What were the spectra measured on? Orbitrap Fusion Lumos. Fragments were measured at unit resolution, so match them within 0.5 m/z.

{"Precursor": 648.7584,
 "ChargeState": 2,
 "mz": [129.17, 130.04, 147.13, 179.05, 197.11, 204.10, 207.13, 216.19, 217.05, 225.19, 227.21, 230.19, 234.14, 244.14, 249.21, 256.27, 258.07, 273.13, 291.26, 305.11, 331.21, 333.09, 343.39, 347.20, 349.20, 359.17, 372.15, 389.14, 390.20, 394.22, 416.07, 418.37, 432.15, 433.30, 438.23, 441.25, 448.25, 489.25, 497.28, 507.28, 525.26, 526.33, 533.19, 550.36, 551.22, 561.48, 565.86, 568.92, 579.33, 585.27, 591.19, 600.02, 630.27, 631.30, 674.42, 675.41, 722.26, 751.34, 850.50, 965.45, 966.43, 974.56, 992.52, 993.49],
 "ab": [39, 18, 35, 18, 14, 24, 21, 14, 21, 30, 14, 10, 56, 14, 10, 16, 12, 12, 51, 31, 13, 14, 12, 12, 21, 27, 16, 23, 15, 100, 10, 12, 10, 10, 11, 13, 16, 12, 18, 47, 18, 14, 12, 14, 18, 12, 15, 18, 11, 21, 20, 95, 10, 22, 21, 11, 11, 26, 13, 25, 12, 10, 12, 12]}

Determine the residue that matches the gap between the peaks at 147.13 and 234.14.
Measured gap 87.01 versus residue mass 87.03: a match to serine (S).

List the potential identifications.
S[+79.9663]HSGSSPEVDSK
Assignment confidence: 95%
Alternatives: -

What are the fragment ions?
129.17 -> y1-H2O, 147.13 -> y1, 207.13 -> b2-H3PO4, 216.19 -> y2-H2O, 234.14 -> y2, 305.11 -> b2, 331.21 -> y3-H2O, 349.20 -> y3, 438.23 -> b5-H3PO4, 448.25 -> y4, 525.26 -> b6-H3PO4, 600.02 -> precursor-H3PO4++, 674.42 -> y6, 675.41 -> y6 isotope, 751.34 -> b8-H3PO4, 965.45 -> b10-H3PO4, 966.43 -> b10-H3PO4 isotope, 992.52 -> y10

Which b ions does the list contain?
b2.

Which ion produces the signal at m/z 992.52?
Ion: y10. m/z: 992.52. Corresponds to the last 10 residues (SGSSPEVDSK), charge 1+.

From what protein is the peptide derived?
Serine/arginine repetitive matrix protein 2 (Srrm2, Q8BTI8), residues 1533 to 1544.